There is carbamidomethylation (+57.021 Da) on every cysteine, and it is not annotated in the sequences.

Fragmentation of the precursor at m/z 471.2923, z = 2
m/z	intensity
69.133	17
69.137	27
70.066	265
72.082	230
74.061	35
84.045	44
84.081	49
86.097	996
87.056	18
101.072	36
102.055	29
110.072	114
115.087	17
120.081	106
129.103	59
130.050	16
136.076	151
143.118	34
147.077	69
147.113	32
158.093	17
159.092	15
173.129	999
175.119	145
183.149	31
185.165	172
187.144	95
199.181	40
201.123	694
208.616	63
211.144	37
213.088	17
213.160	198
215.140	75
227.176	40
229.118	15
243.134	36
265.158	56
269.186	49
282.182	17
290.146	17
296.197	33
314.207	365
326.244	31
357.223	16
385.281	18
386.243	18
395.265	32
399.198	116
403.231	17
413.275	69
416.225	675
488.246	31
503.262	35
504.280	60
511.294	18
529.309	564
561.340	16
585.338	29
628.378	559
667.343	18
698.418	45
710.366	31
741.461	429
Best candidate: SLLVLPGSR, confident, 99%
Chemical formula: C42H76N12O12 | Calculated monoisotopic mass: 940.5706 Da | Precursor mass error: -0.6 ppm | Intensity explained: 82% | Bond coverage: 5 of 8 | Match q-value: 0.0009 | From protein: Lipid-A-disaccharide synthase (lpxB, A0ABX6EFI0) | Protein positions: 187-195 | Precursor neutral mass: 940.570 Da
Fragment matches: Imm-P at 70.066, Imm-V at 72.082, Imm-L/I at 86.097, y1-NH3 at 158.093, a2 at 173.129, y1 at 175.119, internal-LP-CO at 183.149, internal-LV-CO at 185.165, internal-LL-CO at 199.181, b2 at 201.123, y4(2+) at 208.616, internal-LP at 211.144, internal-LV at 213.160, internal-LL at 227.176, y5(2+) at 265.158, b3-H2O at 296.197, b3 at 314.207, internal-LLV at 326.244, a4 at 385.281, b4-H2O at 395.265, y4-NH3 at 399.198, b4 at 413.275, y4 at 416.225, y5-H2O at 511.294, y5 at 529.309, y6 at 628.378, y7 at 741.461

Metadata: In terms of species, the sample is from Methylocystis hydrogenophila. Cell pellets lysed by sonication in 2% sodium deoxycholate with TCEP at 95 °C, alkylated with iodoacetamide, digested with LysC and trypsin, SDC removed with TFA, C18 desalted; label-free LC-MS/MS on Q Exactive. Recorded for this sample: strain: SC2; material: cells. Digestion of the proteins employed trypsin. These spectra were measured on Q Exactive.